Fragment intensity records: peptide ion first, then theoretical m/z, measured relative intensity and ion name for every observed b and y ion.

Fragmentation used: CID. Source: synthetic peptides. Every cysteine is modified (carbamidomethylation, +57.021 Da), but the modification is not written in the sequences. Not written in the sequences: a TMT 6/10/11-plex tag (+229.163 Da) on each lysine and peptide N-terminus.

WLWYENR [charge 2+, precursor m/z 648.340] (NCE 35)
289.162 -- 74.0 = y_2
384.177 -- 2.0 = y_5++
416.250 -- 38.0 = b_1
418.204 -- 4.0 = y_3
529.334 -- 40.0 = b_2
581.268 -- 14.0 = y_4
715.413 -- 39.0 = b_3
767.347 -- 36.0 = y_5
878.476 -- 29.0 = b_4
880.431 -- 46.0 = y_6
1007.519 -- 100.0 = b_5
1121.562 -- 18.0 = b_6

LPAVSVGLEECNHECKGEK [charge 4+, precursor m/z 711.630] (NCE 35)
343.254 -- 22.2 = b_1
376.276 -- 24.4 = y_1
440.307 -- 2.2 = b_2
449.248 -- 11.1 = y_7+++
460.302 -- 13.3 = y_4++
487.262 -- 2.2 = y_8+++
505.318 -- 6.7 = y_2
511.344 -- 15.6 = b_3
540.318 -- 35.5 = y_5++
562.340 -- 15.6 = y_3
583.620 -- 22.2 = y_10+++
604.839 -- 51.1 = y_6++
610.413 -- 33.3 = b_4
626.634 -- 15.6 = y_11+++
664.329 -- 17.8 = y_12+++
673.369 -- 40.0 = y_7++
683.336 -- 64.5 = y_13+++
697.445 -- 100.0 = b_5
716.359 -- 6.7 = y_14+++
730.390 -- 20.0 = y_8++
745.370 -- 17.8 = y_15+++
761.394 -- 20.0 = b_16+++
778.393 -- 15.6 = y_16+++
780.401 -- 15.6 = b_17+++
796.513 -- 20.0 = b_6
802.072 -- 11.1 = y_17+++
810.405 -- 40.0 = y_9++
818.422 -- 8.9 = b_13++
823.415 -- 15.6 = b_18+++
834.422 -- 66.7 = y_18+++
853.534 -- 28.9 = b_7
874.927 -- 42.2 = y_10++
882.943 -- 6.7 = b_14++
919.598 -- 4.4 = y_4
939.448 -- 37.8 = y_11++
962.958 -- 6.7 = b_15++
966.619 -- 8.9 = b_8
995.990 -- 13.3 = y_12++
1024.501 -- 42.2 = y_13++
1074.035 -- 8.9 = y_14++
1095.661 -- 4.4 = b_9
1117.551 -- 8.9 = y_15++
1224.704 -- 6.7 = b_10
1498.777 -- 2.2 = b_12

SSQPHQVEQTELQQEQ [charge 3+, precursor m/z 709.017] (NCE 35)
532.236 -- 18.8 = y_4
625.820 -- 12.5 = b_9++
645.320 -- 12.5 = y_5
676.344 -- 18.8 = b_10++
740.865 -- 25.0 = b_11++
797.379 -- 100.0 = y_13++
861.408 -- 62.5 = y_14++
904.924 -- 75.0 = y_15++
925.466 -- 43.8 = b_14++
989.987 -- 62.5 = b_15++

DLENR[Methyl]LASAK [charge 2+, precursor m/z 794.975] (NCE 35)
345.197 -- 8.0 = b_1
376.276 -- 10.0 = y_1
436.245 -- 4.0 = b_5++
447.313 -- 5.0 = y_2
458.281 -- 5.0 = b_2
492.787 -- 2.0 = b_6++
501.816 -- 32.0 = y_7++
528.306 -- 2.0 = b_7++
534.345 -- 11.0 = y_3
566.338 -- 5.0 = y_8++
571.822 -- 3.0 = b_8++
587.324 -- 17.0 = b_3
605.382 -- 14.0 = y_4
607.341 -- 4.0 = b_9++
622.880 -- 100.0 = y_9++
701.367 -- 7.0 = b_4
718.466 -- 23.0 = y_5
871.484 -- 4.0 = b_5
984.568 -- 3.0 = b_6
1002.626 -- 8.0 = y_7
1055.605 -- 3.0 = b_7
1142.637 -- 2.0 = b_8
1213.674 -- 4.0 = b_9
1244.752 -- 6.0 = y_9

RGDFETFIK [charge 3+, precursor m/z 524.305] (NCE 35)
193.639 -- 2.0 = b_1++
222.150 -- 3.0 = b_2++
245.184 -- 1.0 = y_2++
279.664 -- 100.0 = b_3++
318.718 -- 1.0 = y_3++
353.198 -- 5.0 = b_4++
369.242 -- 1.0 = y_4++
376.276 -- 71.0 = y_1
386.271 -- 2.0 = b_1
417.719 -- 59.0 = b_5++
468.243 -- 22.0 = b_6++
489.360 -- 66.0 = y_2
507.297 -- 2.0 = y_6++
541.777 -- 33.0 = b_7++
558.320 -- 3.0 = b_3
598.319 -- 16.0 = b_8++
636.428 -- 29.0 = y_3
705.388 -- 2.0 = b_4
737.476 -- 25.0 = y_4
834.431 -- 8.0 = b_5
866.518 -- 3.0 = y_5
935.478 -- 5.0 = b_6
1013.587 -- 20.0 = y_6
1082.547 -- 5.0 = b_7
1195.631 -- 1.0 = b_8

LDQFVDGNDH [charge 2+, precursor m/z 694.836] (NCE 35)
271.104 -- 8.0 = y_2
343.254 -- 5.0 = b_1
385.147 -- 3.0 = y_3
402.170 -- 3.0 = y_7++
442.168 -- 46.0 = y_4
458.281 -- 42.0 = b_2
523.712 -- 4.0 = y_9++
557.195 -- 21.0 = y_5
586.340 -- 18.0 = b_3
656.263 -- 11.0 = y_6
733.408 -- 22.0 = b_4
803.332 -- 6.0 = y_7
832.477 -- 39.0 = b_5
931.390 -- 7.0 = y_8
947.504 -- 100.0 = b_6
1004.525 -- 7.0 = b_7
1046.417 -- 4.0 = y_9
1118.568 -- 16.0 = b_8
1233.595 -- 57.0 = b_9

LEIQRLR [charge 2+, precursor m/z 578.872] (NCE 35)
175.119 -- 15.4 = y_1
288.203 -- 7.7 = y_2
343.254 -- 30.8 = b_1
435.274 -- 53.9 = b_5++
444.304 -- 100.0 = y_3
472.297 -- 84.6 = b_2
491.816 -- 23.1 = b_6++
572.363 -- 15.4 = y_4
585.381 -- 15.4 = b_3
685.447 -- 46.1 = y_5
713.440 -- 23.1 = b_4
814.489 -- 23.1 = y_6
869.541 -- 23.1 = b_5
982.625 -- 38.5 = b_6

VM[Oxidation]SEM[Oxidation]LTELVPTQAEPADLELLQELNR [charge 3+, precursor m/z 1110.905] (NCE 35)
329.239 -- 1.0 = b_1
402.246 -- 2.0 = y_3
476.274 -- 3.0 = b_2
531.289 -- 8.0 = y_4
563.306 -- 1.0 = b_3
659.347 -- 12.0 = y_5
692.349 -- 5.0 = b_4
705.883 -- 7.0 = y_12++
770.404 -- 2.0 = y_13++
772.431 -- 10.0 = y_6
805.923 -- 2.0 = y_14++
839.384 -- 5.0 = b_5
869.952 -- 2.0 = y_15++
885.515 -- 9.0 = y_7
952.468 -- 10.0 = b_6
969.002 -- 95.0 = y_17++
1014.558 -- 6.0 = y_8
1018.537 -- 9.0 = y_18++
1053.516 -- 7.0 = b_7
1075.079 -- 17.0 = y_19++
1127.642 -- 3.0 = y_9
1182.558 -- 7.0 = b_8
1190.124 -- 2.0 = y_21++
1242.669 -- 4.0 = y_10
1295.642 -- 13.0 = b_9
1313.706 -- 1.0 = y_11
1320.183 -- 1.0 = y_23++
1394.711 -- 100.0 = b_10
1410.759 -- 34.0 = y_12
1428.221 -- 1.0 = y_25++
1501.739 -- 1.0 = y_26++
1539.801 -- 9.0 = y_13
1592.811 -- 2.0 = b_12
1610.838 -- 6.0 = y_14
1720.870 -- 1.0 = b_13
1791.907 -- 1.0 = b_14
1920.950 -- 4.0 = b_15
1936.997 -- 14.0 = y_17